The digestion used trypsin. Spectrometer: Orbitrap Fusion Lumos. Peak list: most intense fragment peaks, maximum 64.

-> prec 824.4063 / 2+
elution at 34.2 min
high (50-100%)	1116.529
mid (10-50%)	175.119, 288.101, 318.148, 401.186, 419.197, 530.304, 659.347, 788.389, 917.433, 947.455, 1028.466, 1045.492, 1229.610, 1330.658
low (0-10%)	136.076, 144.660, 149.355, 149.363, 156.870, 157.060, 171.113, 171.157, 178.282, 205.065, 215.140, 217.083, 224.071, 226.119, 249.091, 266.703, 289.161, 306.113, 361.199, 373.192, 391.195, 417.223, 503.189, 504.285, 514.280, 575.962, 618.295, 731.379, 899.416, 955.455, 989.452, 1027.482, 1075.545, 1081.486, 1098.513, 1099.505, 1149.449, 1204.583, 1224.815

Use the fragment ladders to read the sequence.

Charge 2+ and m/z 824.4063 put the neutral mass of the precursor at 1646.798 Da.

Reading from the C-terminal end, the y series starts at water plus a proton (19.018):
y1 175.119: +156.101 = R
y2 289.161: +114.042 = N
y3 417.223: +128.062 = Q
y4 530.304: +113.081 = L/I
y5 659.347: +129.043 = E
y6 788.389: +129.042 = E
y7 917.433: +129.044 = E
y8 1045.492: +128.059 = Q
y9 1116.529: +71.037 = A
y10 1229.610: +113.081 = L/I
y11 1330.658: +101.048 = T
From the final y ion to the whole peptide (MH+): 317.15 = a gap, not read here

From the N-terminus, the b series, with one proton (1.007) as its origin:
b2 171.113: +170.106 = a gap consistent with A + V, or G + L/I
b3 318.148: +147.035 = M(+15.99)
b4 419.197: +101.049 = T
b? 731.379: +312.182 = a gap, not read here
b? 989.452: +258.073 = a gap consistent with E + E

Reading, N- to C-terminus: <170.106>M[+15.9949]TLAQEEELQNR (unresolved stretches are given as masses). Each L may be isoleucine.

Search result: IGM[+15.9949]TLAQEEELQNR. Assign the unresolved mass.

170.106 = IG (calculated 170.106)
The whole peptide comes to 1646.793 Da, against 1646.798 measured.

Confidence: almost certain, 99%
Ions assigned: {"y1": 175.12, "y2": 289.16, "y3": 417.22, "y4": 530.30, "y5": 659.35, "y6": 788.39, "y7": 917.43, "y8": 1045.49, "y9": 1116.53, "y10": 1229.61, "y11": 1330.66, "b2": 171.11, "b3": 318.15, "b4": 419.20, "b7": 731.38, "b9": 989.45, "y7-H2O": 899.42, "y8-H2O": 1027.48, "y8-NH3": 1028.47, "y9-H2O": 1098.51, "y9-NH3": 1099.51, "b4-H2O": 401.19, "int GM[+15.9949]": 205.07, "int TL": 215.14, "int M[+15.9949]T": 249.09, "int GM[+15.9949]T-H2O": 288.10, "int GM[+15.9949]T": 306.11}